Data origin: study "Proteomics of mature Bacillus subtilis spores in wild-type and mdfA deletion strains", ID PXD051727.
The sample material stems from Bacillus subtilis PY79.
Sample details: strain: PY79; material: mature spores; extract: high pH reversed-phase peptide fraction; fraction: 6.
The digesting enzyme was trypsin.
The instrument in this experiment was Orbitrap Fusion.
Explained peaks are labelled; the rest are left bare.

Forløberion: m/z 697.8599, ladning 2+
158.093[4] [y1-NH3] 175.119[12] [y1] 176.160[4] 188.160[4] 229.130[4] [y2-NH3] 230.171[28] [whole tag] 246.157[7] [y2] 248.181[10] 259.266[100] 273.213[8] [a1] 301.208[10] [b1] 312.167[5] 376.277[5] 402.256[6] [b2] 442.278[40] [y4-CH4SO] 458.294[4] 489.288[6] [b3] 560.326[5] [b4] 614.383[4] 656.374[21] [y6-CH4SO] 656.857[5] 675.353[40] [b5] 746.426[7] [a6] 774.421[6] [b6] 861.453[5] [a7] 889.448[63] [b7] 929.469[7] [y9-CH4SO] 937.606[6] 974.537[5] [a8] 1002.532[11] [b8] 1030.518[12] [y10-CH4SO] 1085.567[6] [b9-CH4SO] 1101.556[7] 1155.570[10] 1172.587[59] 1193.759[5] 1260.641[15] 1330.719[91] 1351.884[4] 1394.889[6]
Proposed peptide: (tmt)-ATSADVDLM(ox)AR - 99%
Formula: C54[13C]4H100N15[15N]O21S
Share of listed intensity explained: 48%
Backbone bonds with an ion: 10 of 10
Species: Bacillus subtilis
Observed mass: 1393.705 Da
Order taken from the database: none